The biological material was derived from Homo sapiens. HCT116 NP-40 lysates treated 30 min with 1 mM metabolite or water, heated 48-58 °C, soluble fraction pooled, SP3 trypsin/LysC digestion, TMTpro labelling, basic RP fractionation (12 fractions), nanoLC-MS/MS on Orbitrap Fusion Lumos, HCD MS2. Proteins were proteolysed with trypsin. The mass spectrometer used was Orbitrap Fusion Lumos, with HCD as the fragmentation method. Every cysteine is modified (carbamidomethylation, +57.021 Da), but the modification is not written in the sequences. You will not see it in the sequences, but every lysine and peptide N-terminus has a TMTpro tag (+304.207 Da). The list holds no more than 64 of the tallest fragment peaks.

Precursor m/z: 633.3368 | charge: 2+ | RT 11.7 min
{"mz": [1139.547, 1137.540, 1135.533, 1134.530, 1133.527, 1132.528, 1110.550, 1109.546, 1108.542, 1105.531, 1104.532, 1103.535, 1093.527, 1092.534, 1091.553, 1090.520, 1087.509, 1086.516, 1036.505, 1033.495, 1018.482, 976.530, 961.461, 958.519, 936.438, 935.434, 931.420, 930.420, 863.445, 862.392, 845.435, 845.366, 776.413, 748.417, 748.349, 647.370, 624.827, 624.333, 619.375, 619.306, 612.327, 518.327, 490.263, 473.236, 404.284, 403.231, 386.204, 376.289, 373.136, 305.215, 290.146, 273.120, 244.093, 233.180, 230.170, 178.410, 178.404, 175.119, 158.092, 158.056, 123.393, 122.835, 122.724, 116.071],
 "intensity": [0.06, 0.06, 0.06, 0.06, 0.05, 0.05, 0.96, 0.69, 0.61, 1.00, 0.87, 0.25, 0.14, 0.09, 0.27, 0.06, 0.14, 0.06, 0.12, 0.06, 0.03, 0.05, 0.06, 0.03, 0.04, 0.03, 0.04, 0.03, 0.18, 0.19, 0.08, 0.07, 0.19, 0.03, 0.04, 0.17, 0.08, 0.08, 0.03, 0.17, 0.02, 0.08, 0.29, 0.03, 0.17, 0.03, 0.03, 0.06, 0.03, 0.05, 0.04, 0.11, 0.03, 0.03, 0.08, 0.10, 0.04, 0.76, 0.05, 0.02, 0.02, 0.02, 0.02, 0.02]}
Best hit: VNEESLDR
ID confidence: confident
Modified residues: only the fixed ones
Chemical formula: C46[13C]7H89N13[15N]2O20
Share of listed intensity explained: 36%
Bonds covered: 7 of 7
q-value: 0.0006
Residues whose order the peaks leave open: none
Fragment matches:
y1-NH3	158.092
y1	175.119
y2-NH3	273.120
y2	290.146
tag ion	305.215
NEE internal	373.136
a1	376.289
y3-NH3	386.204
y3	403.231
b1	404.284
y4-NH3	473.236
y4	490.263
b2	518.327
y5	619.306
a3	619.375
prec-H2O 2+	624.333
prec-NH3 2+	624.827
b3	647.370
y6	748.349
a4	748.417
b4	776.413
y7-NH3	845.366
b5-H2O	845.435
y7	862.392
b5	863.445
b6-H2O	958.519
b6	976.530
b7	1091.553